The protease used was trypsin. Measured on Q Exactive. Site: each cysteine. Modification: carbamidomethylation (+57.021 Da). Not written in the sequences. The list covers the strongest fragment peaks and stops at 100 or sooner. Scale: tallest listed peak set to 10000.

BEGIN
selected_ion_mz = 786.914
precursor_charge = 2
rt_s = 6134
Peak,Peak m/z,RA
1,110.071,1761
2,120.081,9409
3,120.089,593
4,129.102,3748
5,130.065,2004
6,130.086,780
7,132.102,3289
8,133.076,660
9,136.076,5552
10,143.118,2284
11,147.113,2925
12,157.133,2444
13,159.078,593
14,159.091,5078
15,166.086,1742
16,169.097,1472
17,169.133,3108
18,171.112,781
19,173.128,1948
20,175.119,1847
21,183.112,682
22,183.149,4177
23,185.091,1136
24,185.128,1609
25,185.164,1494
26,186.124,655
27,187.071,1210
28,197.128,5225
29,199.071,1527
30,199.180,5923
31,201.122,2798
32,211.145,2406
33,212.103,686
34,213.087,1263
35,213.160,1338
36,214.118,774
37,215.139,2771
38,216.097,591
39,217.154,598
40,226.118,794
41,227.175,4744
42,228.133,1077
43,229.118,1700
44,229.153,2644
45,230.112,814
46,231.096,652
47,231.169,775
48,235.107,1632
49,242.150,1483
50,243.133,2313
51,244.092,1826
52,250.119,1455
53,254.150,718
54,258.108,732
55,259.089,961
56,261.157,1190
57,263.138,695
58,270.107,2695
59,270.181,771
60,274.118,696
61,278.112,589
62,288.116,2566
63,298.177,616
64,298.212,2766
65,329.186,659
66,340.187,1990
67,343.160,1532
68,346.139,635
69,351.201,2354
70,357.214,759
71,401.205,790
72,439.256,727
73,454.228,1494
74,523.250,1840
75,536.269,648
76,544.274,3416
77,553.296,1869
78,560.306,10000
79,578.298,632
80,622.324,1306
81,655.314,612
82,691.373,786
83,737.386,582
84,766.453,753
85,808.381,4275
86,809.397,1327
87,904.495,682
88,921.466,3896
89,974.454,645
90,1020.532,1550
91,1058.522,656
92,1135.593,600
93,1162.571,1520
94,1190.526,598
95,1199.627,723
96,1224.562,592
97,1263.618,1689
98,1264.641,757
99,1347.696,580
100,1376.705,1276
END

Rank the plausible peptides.
VPIENVIGEVGDGFK
Confidence: confident, 99%

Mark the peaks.
120.08: Imm-F, 129.10: y1-H2O, 130.09: y1-NH3, 147.11: y1, 169.13: a2, 197.13: b2, 270.18: int. VIG, 340.19: int. PIE, 343.16: int. ENV, 351.20: y3, 439.26: b4, 454.23: int. PIEN, 523.25: y5, 536.27: b5-NH3, 553.30: b5, 622.32: y6, 737.39: y14^2, 808.38: y8, 921.47: y9, 1020.53: y10, 1263.62: y12, 1376.71: y13